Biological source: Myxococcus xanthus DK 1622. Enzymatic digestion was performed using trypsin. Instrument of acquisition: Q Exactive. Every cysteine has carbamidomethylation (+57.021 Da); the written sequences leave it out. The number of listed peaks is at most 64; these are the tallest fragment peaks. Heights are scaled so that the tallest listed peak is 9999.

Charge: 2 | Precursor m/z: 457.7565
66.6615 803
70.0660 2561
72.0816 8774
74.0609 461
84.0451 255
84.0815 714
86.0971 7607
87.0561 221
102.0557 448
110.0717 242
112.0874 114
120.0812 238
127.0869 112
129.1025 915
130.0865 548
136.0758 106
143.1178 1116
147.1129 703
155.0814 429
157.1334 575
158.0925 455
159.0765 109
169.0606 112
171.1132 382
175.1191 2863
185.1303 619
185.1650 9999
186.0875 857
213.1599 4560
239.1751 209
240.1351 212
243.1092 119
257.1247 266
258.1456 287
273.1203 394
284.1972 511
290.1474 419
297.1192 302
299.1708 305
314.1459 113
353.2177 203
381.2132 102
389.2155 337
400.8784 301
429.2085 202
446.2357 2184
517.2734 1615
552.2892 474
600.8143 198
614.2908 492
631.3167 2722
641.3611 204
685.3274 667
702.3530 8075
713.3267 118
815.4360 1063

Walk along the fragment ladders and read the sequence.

Charge 2+ and m/z 457.7565 put the neutral mass of the precursor at 913.498 Da.

Beginning at water plus a proton (19.018), read the y ions from the C-terminus:
y1 175.1191: +156.1013 = R
y2 290.1474: +115.0283 = D
y3 389.2155: +99.0681 = V
y4 446.2357: +57.0202 = G
y5 517.2734: +71.0377 = A
y6 631.3167: +114.0433 = N
y7 702.3530: +71.0363 = A
y8 815.4360: +113.0830 = L/I
Remainder from the last y ion to MH+: 99.07 = V

Starting from a proton (1.007), the b series reads from the N-terminus:
b2 213.1599: +212.1526 = a gap, perhaps L/I + V
b3 284.1972: +71.0373 = A

With a calculated mass of 913.498 Da, VLANAGVDR is the matched peptide. The mass differences alone cannot distinguish L from I.

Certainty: 0.99
Marked peaks:
imm. V	72.0816
imm. L/I	86.0971
imm. N	87.0561
imm. R-NH3	112.0874
int LA-CO	157.1334
y1-NH3	158.0925
y1	175.1191
int LA	185.1303
a2	185.1650
int AN	186.0875
b2	213.1599
int NAG	243.1092
int ANA	257.1247
y2-NH3	273.1203
b3	284.1972
y2	290.1474
int LAN	299.1708
int ANAG	314.1459
b4-NH3	381.2132
y3	389.2155
y4-NH3	429.2085
y4	446.2357
y5	517.2734
y6-NH3	614.2908
y6	631.3167
y7-NH3	685.3274
y7	702.3530
y8	815.4360